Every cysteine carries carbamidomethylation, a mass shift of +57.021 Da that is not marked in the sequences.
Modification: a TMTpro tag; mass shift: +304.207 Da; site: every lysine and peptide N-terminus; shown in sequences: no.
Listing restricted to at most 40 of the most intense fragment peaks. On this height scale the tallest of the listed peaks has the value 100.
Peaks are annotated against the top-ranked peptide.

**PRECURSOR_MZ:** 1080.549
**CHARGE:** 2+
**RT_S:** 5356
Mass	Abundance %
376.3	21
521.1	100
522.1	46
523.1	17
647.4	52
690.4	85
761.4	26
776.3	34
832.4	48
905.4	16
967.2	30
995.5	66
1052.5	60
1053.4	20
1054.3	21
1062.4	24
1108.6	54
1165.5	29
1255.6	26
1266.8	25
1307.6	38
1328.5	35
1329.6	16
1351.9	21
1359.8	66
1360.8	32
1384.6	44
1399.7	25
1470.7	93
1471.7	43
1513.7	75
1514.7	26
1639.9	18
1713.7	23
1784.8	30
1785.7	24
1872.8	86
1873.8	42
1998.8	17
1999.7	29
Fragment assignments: [(647.4, "y(5)"), (776.3, "y(6) +E"), (905.4, "y(7) +E"), (1052.5, "y(8) +F"), (1165.5, "y(9) +I"), (1328.5, "y(10) +Y"), (1399.7, "y(11) +A"), (1470.7, "y(12) +A"), (1713.7, "y(15) +GAD"), (1784.8, "y(16) +A"), (376.3, "b(1) +A"), (690.4, "b(5)"), (761.4, "b(6) +A"), (832.4, "b(7) +A"), (995.5, "b(8) +Y"), (1108.6, "b(9) +I"), (1255.6, "b(10) +F"), (1384.6, "b(11) +E"), (1513.7, "b(12) +E"), (1872.8, "b(15) +PFD"), (1053.4, "y(8) 13C"), (1329.6, "y(10) 13C"), (1471.7, "y(12) 13C"), (1514.7, "b(12) 13C"), (1785.7, "y(16) 13C"), (1873.8, "b(15) 13C")]
Matches:
- AAGADAAYIFEEPFDIR (99%)
Modifications: only the fixed ones
Molecular formula: C93[13C]7H147N21[15N]2O30
Monoisotopic mass: 2159.0860 Da
Source protein: ATP-dependent 6-phosphofructokinase, platelet type (PFKP, Q01813)
Location: 597-613
Precursor neutral mass: 2159.083 Da
Cleavage: one end was not made by the enzyme
Residues the ladder does not order: G3-D5, P13-D15, I16-R17

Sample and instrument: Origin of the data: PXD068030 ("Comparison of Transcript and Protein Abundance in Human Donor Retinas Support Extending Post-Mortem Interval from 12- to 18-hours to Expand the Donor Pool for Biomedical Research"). Sample source (organism): Homo sapiens. Sample details: material: retina (macular punch inferior to fovea); mixed in multiplex: post-mortem interval 12 h and 18 h, 7 donors; fraction: high pH fraction 21% acetonitrile. Protease: trypsin. Run on Orbitrap Eclipse, fragmented with CID. Fragment m/z values are accurate only to about 0.5.